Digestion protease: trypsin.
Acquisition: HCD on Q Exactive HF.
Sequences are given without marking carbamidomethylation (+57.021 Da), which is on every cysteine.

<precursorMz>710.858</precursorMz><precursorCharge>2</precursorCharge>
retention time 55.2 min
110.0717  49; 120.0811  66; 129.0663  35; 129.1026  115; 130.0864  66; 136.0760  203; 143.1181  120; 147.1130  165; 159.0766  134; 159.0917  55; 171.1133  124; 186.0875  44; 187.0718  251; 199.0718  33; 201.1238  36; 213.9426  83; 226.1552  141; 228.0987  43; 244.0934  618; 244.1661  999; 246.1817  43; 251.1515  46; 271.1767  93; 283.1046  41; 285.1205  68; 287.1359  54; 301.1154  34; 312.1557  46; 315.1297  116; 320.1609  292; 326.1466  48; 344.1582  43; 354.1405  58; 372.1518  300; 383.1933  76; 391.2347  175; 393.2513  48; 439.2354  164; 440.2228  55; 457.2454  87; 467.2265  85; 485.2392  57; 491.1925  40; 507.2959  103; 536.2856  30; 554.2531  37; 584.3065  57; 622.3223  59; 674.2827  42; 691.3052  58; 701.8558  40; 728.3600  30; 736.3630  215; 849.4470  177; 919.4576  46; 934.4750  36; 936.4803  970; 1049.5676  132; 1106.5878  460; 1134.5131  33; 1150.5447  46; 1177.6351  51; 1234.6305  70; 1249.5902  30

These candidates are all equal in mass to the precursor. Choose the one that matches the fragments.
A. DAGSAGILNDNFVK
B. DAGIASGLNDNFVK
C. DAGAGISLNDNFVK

C; DAGAGISLNDNFVK. b and y ion matches: 11 for A, 11 for B and 16 for C.

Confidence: 99%
Assignments: 147.1130 = y(1) | 246.1817 = y(2) | 393.2513 = y(3) | 507.2959 = y(4) | 622.3223 = y(5) | 736.3630 = y(6) | 849.4470 = y(7) | 936.4803 = y(8) | 1049.5676 = y(9) | 1106.5878 = y(10) | 1177.6351 = y(11) | 187.0718 = b(2) | 244.0934 = b(3) | 315.1297 = b(4) | 372.1518 = b(5) | 485.2392 = b(6) | 129.1026 = y(1)-H2O | 130.0864 = y(1)-NH3 | 919.4576 = y(8)-NH3 | 354.1405 = b(5)-H2O | 467.2265 = b(6)-H2O | 554.2531 = b(7)-H2O | 159.0766 = a(2) | 287.1359 = a(4) | 344.1582 = a(5) | 457.2454 = a(6) | 701.8558 = p-H2O²⁺ | 129.0663 = AG internal | 143.1181 = GI-CO internal | 171.1133 = GI internal | 186.0875 = GAG internal | 201.1238 = IS internal | 491.1925 = NDNF internal | 120.0811 = F immonium